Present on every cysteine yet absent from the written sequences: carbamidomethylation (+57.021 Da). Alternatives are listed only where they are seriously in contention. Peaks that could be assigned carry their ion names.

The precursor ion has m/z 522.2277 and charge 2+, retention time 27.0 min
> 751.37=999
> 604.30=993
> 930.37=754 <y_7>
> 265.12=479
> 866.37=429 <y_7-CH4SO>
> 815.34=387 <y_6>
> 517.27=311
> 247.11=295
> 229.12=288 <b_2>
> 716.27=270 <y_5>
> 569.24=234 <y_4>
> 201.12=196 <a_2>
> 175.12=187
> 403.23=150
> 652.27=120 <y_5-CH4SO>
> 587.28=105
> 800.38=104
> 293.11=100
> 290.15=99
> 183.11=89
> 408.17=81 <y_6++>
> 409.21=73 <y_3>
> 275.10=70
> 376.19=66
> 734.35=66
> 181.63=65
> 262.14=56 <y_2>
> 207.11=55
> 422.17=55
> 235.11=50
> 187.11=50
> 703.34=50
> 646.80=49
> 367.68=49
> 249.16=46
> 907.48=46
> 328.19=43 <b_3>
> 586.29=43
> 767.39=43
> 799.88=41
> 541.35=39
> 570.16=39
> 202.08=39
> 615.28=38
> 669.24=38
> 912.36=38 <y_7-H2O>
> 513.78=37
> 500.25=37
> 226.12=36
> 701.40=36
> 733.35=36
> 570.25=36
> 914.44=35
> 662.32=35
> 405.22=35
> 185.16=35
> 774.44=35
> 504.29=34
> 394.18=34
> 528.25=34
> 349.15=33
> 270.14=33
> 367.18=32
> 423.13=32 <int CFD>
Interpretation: IDVM(ox)CFDK (firm, 99%)
Calculated mass: 1042.4464 Da | Intensity explained: 35% | From protein: Vacuolar cation-transporting ATPase YPK9 (YPK9, Q12697) | Protein positions: 775-782 | Protein's organism: Saccharomyces cerevisiae | Precursor neutral mass: 1042.441 Da | Order not shown by the fragments: D7-K8

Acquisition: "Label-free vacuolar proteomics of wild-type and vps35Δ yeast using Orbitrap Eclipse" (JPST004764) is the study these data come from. The sample was taken from Saccharomyces cerevisiae. Sample conditions: strain: BY4741; material: isolated vacuoles; genotype: vps35 deletion; time: stationary phase. The peptides come from proteins digested with trypsin. Mass spectrometer Orbitrap Eclipse, fragmentation HCD.